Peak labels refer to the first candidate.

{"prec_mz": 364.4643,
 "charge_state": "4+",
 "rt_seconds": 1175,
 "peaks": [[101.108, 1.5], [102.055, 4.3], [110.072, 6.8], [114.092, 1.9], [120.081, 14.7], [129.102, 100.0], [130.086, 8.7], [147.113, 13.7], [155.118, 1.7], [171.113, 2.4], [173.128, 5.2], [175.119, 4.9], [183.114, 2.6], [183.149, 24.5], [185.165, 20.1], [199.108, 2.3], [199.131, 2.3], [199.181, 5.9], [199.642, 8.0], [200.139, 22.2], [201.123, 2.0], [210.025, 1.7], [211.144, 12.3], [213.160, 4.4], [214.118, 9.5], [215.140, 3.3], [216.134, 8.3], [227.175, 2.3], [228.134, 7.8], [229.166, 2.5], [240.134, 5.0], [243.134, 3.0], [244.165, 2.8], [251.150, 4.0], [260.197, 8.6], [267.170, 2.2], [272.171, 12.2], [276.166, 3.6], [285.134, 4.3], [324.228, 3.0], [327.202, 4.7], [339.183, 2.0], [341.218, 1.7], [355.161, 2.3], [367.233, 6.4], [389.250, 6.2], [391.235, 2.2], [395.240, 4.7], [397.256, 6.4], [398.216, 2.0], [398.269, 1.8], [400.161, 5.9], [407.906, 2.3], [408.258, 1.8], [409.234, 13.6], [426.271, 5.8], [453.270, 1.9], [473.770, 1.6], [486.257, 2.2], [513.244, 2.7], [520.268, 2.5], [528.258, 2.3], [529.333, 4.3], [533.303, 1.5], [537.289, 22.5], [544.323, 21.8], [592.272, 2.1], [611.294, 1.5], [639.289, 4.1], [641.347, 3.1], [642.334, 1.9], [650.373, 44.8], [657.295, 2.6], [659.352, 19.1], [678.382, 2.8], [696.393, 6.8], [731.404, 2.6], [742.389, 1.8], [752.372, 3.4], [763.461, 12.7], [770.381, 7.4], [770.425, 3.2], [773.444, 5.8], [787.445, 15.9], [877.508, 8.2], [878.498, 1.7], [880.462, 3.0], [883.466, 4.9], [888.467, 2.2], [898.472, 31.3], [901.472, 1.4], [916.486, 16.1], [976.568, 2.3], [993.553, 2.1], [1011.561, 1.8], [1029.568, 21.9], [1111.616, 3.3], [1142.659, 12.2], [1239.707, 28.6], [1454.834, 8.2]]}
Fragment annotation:
- 101.108: immonium K
- 102.055: immonium E
- 110.072: immonium H
- 120.081: immonium F
- 129.102: y1-H2O
- 130.086: y1-NH3
- 147.113: y1
- 199.108: b2-NH3
- 199.131: y3++
- 216.134: b2
- 260.197: y2
- 324.228: int(PLI)
- 397.256: y3
- 398.216: int(FHL)
- 400.161: int(DFH)
- 408.258: b4-H2O
- 426.271: b4
- 453.270: int(PLIE)
- 486.257: int(IEKD)
- 513.244: int(DFHL)
- 528.258: int(KDFH)
- 544.323: y4
- 659.352: y5
- 696.393: int(PLIEKD)
- 770.425: y6-NH3
- 787.445: y6
- 898.472: y7-H2O
- 916.486: y7
- 1011.561: y8-H2O
- 1029.568: y8
- 1142.659: y9
- 1239.707: y10
- 1454.834: precursor
Call: SKPLIEKDFHLK, confident
Molecular formula: C68H111N17O18
Calculated mass: 1453.8293 Da
Mass error: -0.8 ppm
Bond coverage: 10 of 11
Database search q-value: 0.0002
Protein's organism: Acanthamoeba castellanii
Neutral mass: 1453.828 Da

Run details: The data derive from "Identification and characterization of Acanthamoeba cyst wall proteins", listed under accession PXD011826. The sample was taken from Acanthamoeba castellanii str. Neff. Sample details: strain: Neff; material: purified mature cyst walls. Protein cleavage by trypsin.